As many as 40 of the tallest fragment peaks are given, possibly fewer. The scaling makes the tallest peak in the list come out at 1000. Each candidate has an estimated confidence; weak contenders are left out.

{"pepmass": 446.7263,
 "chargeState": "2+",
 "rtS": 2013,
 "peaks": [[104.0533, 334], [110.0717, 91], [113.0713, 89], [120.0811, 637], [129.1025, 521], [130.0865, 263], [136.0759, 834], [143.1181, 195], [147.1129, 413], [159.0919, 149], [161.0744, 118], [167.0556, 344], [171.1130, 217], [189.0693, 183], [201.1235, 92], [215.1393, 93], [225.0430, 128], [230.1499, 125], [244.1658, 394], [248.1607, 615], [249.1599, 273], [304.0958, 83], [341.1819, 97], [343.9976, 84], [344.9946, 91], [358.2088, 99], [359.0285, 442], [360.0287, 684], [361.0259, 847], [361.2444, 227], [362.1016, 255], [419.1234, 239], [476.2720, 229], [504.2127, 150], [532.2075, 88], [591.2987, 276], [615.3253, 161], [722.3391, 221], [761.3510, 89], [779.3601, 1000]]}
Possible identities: {"LGMDDLTK": "near certain"}
Modifications: none | Intensity explained: 48% | Cleavages seen: 7 of 7 | Observed mass: 891.438 Da | Order not fixed by the main ion series: none
Fragment assignments: y7 = 779.3601; y2 = 248.1607; y1-H2O = 129.1025; y1 = 147.1129; imm(M) = 104.0533; y5 = 591.2987; y1-NH3 = 130.0865; internal MDD = 362.1016; internal GMDD = 419.1234; y4 = 476.2720; y3 = 361.2444; y6 = 722.3391; b2 = 171.1130; a2 = 143.1181; a5 = 504.2127; y2-H2O = 230.1499; y7-H2O = 761.3510; b5 = 532.2075; internal GMD = 304.0958

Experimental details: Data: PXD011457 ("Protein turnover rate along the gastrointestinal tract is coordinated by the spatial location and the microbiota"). The sample originates from Mus musculus. Recorded for this sample: fraction: SAX fraction pH 3. enzyme=trypsin. The fragmentation method was HCD.